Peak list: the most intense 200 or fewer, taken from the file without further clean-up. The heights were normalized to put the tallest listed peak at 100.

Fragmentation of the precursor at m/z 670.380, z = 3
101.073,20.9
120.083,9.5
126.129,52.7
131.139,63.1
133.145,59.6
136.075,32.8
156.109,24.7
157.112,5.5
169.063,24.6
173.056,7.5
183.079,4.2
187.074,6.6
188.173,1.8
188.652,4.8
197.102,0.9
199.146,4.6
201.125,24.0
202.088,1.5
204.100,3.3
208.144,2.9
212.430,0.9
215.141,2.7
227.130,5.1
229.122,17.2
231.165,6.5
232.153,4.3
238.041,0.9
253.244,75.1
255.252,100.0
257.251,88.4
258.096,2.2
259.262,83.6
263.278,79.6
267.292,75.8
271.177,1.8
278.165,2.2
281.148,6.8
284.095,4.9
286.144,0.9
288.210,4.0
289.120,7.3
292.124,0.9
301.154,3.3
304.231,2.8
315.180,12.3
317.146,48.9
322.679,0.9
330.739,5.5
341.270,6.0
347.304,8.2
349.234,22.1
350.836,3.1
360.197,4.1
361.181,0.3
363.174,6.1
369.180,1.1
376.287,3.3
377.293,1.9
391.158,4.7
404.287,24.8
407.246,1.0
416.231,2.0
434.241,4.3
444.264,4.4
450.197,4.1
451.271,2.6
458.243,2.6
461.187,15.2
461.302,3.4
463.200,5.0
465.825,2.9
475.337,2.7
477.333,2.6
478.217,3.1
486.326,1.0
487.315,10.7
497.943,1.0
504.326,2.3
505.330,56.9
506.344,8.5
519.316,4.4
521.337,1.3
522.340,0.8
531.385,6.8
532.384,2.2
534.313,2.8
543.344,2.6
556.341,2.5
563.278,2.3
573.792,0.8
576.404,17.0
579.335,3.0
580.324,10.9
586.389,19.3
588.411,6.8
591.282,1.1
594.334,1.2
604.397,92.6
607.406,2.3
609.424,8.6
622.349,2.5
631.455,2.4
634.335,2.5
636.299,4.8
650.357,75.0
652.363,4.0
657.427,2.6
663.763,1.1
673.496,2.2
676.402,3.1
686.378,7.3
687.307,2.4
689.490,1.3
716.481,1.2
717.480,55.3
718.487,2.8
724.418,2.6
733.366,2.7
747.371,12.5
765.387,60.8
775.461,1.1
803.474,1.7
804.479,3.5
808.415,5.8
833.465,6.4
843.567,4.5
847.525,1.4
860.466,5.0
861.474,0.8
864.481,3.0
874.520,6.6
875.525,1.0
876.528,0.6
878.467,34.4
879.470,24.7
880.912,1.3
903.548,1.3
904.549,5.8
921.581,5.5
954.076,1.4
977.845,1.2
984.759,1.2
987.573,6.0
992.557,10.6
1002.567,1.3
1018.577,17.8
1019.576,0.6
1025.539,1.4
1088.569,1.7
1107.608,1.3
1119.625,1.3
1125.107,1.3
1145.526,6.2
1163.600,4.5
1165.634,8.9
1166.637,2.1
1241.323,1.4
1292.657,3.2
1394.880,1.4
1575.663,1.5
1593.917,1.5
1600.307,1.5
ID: [+304.2071]-VTVLEGDILDAQYLR
Probability: 99%
Modified residues: a TMTpro tag on the N-terminus | Chemical formula: C84[13C]7H150N20[15N]2O28 | Monoisotopic mass: 2008.1165 Da | Intensity explained: 40% | Bonds covered: 12 of 14 | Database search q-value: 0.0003 | Neutral mass: 2008.118 Da
Ion assignments: reporter = 126.129, reporter = 131.139, reporter = 133.145, Y immonium = 136.075, y(2)-NH3 = 271.177, a(1) = 376.287, b(1) = 404.287, y(3)-NH3 = 434.241, y(3) = 451.271, a(2) = 477.333, b(2)-H2O = 487.315, b(2) = 505.330, y(10)-NH3++ = 573.792, a(3) = 576.404, y(4) = 579.335, b(3)-H2O = 586.389, b(3) = 604.397, y(5) = 650.357, a(4) = 689.490, b(4) = 717.480, b(4) isotope = 718.487, y(6)-H2O = 747.371, y(6) = 765.387, y(7)-H2O = 860.466, y(7)-H2O isotope = 861.474, y(7) = 878.467, y(7) isotope = 879.470, b(6) = 903.548, b(7) = 1018.577, b(7) isotope = 1019.576, y(9)-H2O = 1088.569, y(10) = 1163.600, y(11) = 1292.657

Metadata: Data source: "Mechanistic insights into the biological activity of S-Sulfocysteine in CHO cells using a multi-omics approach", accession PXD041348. Sample: Cricetulus griseus. Protease used: trypsin. Measurements were performed with timsTOF Pro as the instrument.